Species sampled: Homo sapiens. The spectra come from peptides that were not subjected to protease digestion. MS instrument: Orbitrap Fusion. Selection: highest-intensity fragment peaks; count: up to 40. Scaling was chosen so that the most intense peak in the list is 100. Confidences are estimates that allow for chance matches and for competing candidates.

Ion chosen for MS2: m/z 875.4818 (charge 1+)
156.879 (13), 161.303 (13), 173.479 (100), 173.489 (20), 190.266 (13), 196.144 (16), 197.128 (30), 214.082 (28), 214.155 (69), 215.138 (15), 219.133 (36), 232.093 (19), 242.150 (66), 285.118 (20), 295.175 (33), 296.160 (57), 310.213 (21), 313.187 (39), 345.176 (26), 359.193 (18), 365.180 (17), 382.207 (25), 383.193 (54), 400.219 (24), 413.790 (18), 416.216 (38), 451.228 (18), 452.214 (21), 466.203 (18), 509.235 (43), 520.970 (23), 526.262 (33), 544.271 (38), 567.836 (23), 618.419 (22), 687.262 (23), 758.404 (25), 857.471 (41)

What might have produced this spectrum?
QIASSGLTV, almost certain, 99%

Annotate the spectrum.
214.082 -> int SSG-H2O, 214.155 -> a2, 219.133 -> y2, 232.093 -> int SSG, 242.150 -> b2, 313.187 -> b3, 345.176 -> int SSGL, 359.193 -> int IASS, 382.207 -> b4-H2O, 383.193 -> b4-NH3, 400.219 -> b4, 526.262 -> b6-H2O, 544.271 -> b6, 758.404 -> b8, 857.471 -> p-H2O

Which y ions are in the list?
y2.

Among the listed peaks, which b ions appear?
b2, b3, b4, b6 and b8.

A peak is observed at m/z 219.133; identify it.
m/z 219.133 represents y2, namely the last 2 residues (TV), charge 1+.